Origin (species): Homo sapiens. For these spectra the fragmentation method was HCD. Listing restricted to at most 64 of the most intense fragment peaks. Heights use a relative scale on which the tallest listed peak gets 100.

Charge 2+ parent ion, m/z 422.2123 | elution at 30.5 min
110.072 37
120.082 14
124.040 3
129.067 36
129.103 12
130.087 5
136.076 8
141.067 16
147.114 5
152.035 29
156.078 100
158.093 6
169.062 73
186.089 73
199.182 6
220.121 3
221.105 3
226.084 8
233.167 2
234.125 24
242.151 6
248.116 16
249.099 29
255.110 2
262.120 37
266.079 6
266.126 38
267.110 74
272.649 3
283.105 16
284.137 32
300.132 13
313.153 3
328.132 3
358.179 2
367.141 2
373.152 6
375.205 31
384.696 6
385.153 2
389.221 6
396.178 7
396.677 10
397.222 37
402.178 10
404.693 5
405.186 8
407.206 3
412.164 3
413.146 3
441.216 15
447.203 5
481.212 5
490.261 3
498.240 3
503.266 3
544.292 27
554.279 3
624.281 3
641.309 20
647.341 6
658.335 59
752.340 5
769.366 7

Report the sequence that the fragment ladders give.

For precursor m/z 422.2123 and charge 2+: neutral mass 842.410 Da.

y series read C-terminus first; origin at water plus a proton (19.018):
y1 156.078: +137.060 = H
y2 284.137: +128.059 = Q
y3 397.222: +113.085 = L/I
y4 544.292: +147.070 = F
y5 658.335: +114.043 = N
Delta (MH+ - last y): 185.08 = a gap (could be A + N, or G + Q, in either order)

Series: b; read from: N-terminus; start: a proton (1.007):
b2 186.089: +185.082 = a gap (could be A + N, or G + Q, in either order)
b3 300.132: +114.043 = N
b4 447.203: +147.071 = F
Beyond the last b ion, up to the whole peptide (MH+, less water): 378.20 = residues left unassigned

Sequence with mass gaps: (185.082 Da)NFLQH. L is written for L/I.

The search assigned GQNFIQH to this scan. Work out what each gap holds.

185.082 Da is GQ, whose residues add up to 185.080.
Whole peptide: calculated 842.404 Da, measured 842.410.

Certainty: 98%
Fragment ions: 110.072 is immonium H; 120.082 is immonium F; 156.078 is y1; 158.093 is a2; 169.062 is b2-NH3; 186.089 is b2; 234.125 is internal NF-CO; 242.151 is internal IQ; 262.120 is internal NF; 266.126 is y2-H2O; 267.110 is y2-NH3; 272.649 is y4 2+; 283.105 is b3-NH3; 284.137 is y2; 300.132 is b3; 375.205 is internal NFI; 389.221 is internal FIQ; 397.222 is y3; 447.203 is b4; 503.266 is internal QNFI; 544.292 is y4; 641.309 is y5-NH3; 658.335 is y5; 769.366 is y6-NH3